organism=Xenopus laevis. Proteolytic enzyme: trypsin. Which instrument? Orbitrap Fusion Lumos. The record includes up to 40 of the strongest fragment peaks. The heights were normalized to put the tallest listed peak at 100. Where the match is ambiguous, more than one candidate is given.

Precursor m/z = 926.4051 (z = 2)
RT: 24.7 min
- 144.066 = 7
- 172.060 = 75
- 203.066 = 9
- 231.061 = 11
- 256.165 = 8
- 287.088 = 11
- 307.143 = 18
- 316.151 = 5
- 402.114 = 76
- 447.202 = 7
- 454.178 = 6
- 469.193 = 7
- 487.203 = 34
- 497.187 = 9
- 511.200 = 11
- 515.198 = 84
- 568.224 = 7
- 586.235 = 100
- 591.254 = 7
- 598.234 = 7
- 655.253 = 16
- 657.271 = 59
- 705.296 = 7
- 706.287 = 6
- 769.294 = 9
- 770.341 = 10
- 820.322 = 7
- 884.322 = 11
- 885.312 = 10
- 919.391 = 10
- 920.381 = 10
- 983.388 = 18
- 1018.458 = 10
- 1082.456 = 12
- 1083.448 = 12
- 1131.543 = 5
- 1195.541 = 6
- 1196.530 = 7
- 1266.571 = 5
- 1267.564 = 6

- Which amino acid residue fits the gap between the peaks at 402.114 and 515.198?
  The gap is 113.084, which matches leucine or isoleucine (L/I), residue mass 113.084.

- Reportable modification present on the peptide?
  Yes, this peptide carries acetylation on the N-terminus, oxidation on M15 and carbamidomethylation on C16.

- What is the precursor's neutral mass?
  1850.796 Da, found by subtracting 1.00728 from the m/z and multiplying the difference by 2.

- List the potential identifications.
  (+42.01)-EDDIAALVVDNGSGM(+15.99)C(+57.02)K
How sure: very strong, 99%

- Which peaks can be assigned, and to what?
  586.235 b5+, 515.198 b4+, 402.114 b3+, 172.060 b1+, 657.271 b6+, 487.203 a4+, 307.143 y2+, 983.388 y9+, 655.253 y6+, 1082.456 y10+, 511.200 y4+, 884.322 y8+, 287.088 b2+, 231.061 DD internal, 919.391 y9-CH4SO+, 1018.458 y10-CH4SO+, 769.294 y7+, 203.066 DD-CO internal, 497.187 b4-H2O+, 256.165 IAA internal, 591.254 y6-CH4SO+, 144.066 a1+, 568.224 b5-H2O+, 820.322 y8-CH4SO+, 705.296 y7-CH4SO+, 598.234 y5+, 447.202 y4-CH4SO+, 1195.541 y11+, 454.178 y3+, 1267.564 y12+ isotope, 1131.543 y11-CH4SO+, 1266.571 y12+

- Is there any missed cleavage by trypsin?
  Zero missed sites.

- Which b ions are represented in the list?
  b1, b2, b3, b4, b5 and b6.